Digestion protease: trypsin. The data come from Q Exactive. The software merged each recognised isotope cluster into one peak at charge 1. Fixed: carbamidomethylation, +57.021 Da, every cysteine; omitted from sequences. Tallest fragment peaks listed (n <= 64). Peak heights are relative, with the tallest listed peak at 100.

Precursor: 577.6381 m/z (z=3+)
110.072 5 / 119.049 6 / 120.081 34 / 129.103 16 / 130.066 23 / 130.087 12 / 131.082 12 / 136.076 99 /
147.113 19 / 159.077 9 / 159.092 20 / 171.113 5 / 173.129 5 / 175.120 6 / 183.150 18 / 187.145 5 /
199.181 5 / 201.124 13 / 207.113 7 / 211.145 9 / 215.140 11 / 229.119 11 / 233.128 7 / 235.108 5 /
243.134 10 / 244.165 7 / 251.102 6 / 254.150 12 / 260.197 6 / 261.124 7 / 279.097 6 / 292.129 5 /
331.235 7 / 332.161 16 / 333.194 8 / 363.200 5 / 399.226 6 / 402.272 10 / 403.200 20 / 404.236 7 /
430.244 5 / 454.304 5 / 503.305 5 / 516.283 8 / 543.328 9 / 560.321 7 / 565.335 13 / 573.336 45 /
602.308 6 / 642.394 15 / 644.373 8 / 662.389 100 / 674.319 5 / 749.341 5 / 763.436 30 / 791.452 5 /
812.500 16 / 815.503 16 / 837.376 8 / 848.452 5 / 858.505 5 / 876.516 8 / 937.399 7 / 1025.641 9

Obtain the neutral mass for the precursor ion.
Subtract 1.00728 from the m/z and multiply the result by 3: 1729.892 Da.

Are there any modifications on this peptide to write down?
No modifications to list.

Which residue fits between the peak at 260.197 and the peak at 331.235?
The interval measures 71.038 and matches alanine (A), residue mass 71.037.

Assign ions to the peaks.
147.113 (y_1), 260.197 (y_2), 331.235 (y_3), 402.272 (y_4), 565.335 (y_5), 662.389 (y_6), 763.436 (y_7), 876.516 (y_8), 159.077 (b_2), 129.103 (y_1-H2O), 130.087 (y_1-NH3), 858.505 (y_8-H2O), 254.150 (b_3-H2O), 674.319 (b_7-H2O), 837.376 (b_8-H2O), 131.082 (a_2), 244.165 (a_3), 187.145 (int TL-CO), 207.113 (int YA-CO), 215.140 (int TL), 233.128 (int PY-CO), 235.108 (int YA), 243.134 (int LE), 261.124 (int PY), 292.129 (int YAG), 332.161 (int PYA), 403.200 (int PYAA), 516.283 (int PYAAL), 136.076 (immonium Y)

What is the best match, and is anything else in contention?
GTLEYAGYLTPYAALK
Assignment confidence: 99%

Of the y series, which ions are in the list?
y1, y2, y3, y4, y5, y6, y7 and y8.

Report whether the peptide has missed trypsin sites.
No missed sites.

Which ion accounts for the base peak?
m/z 662.389 represents y_6, namely the last 6 residues (PYAALK), charge 1+.